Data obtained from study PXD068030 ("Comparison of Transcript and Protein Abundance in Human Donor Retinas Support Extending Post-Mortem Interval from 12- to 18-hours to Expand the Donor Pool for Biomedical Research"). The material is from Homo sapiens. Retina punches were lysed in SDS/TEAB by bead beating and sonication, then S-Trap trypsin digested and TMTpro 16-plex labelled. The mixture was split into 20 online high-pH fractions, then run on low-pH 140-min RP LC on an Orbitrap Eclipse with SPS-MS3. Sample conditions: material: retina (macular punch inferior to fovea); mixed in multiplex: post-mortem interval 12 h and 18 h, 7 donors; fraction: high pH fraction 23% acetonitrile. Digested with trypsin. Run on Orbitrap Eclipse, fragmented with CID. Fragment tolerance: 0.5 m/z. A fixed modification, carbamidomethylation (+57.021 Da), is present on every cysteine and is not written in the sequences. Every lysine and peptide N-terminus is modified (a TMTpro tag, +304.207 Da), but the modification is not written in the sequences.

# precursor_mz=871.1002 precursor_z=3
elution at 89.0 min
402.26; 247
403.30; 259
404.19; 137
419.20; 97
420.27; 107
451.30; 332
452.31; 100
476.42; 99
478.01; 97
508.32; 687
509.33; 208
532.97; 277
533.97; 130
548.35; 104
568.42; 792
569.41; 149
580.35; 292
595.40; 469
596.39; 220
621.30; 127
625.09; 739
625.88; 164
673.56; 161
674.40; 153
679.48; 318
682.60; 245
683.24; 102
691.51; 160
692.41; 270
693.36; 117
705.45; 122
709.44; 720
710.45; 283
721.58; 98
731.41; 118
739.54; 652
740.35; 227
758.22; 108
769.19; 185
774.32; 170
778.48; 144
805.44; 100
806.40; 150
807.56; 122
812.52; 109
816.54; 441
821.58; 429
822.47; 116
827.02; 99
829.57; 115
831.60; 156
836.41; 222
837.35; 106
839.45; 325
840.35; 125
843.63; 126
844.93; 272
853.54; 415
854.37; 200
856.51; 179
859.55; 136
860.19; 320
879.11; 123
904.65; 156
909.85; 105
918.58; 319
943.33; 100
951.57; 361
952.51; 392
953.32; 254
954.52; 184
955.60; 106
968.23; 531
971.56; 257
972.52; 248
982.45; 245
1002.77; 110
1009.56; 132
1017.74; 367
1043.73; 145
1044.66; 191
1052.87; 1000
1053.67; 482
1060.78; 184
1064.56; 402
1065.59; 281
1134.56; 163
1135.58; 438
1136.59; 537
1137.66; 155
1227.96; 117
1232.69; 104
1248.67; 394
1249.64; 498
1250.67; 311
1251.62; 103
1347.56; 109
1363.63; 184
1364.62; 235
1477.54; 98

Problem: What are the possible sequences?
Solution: DDGLMDLAINDYDFNSGK
Chance of being right: 0.99

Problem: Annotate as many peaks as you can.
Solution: {"b(1)": 420.27, "y(1)": 451.30, "y(1) 13C": 452.31, "y(2)": 508.32, "y(2) 13C": 509.33, "y(3)": 595.40, "y(3) 13C": 596.39, "b(9) 2+": 625.09, "y(9) 2+": 682.60, "y(4)-NH3": 692.41, "y(4)-NH3 13C": 693.36, "b(4)": 705.45, "y(4)": 709.44, "y(4) 13C": 710.45, "b(11) 2+": 739.54, "y(11) 2+": 774.32, "b(5)": 836.41, "b(5) 13C": 837.35, "y(5)": 856.51, "b(6)": 951.57, "y(6)": 971.56, "b(16) 2+": 1052.87, "b(7)": 1064.56, "b(7) 13C": 1065.59, "y(7)": 1134.56, "b(8)": 1135.58, "b(9)": 1248.67, "y(8)": 1249.64, "y(8) 13C": 1250.67, "y(9)": 1363.63}

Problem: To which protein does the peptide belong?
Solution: C-myc promoter-binding protein (DENND4A, Q7Z401), residues 536 to 553.

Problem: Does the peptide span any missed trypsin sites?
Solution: None were missed.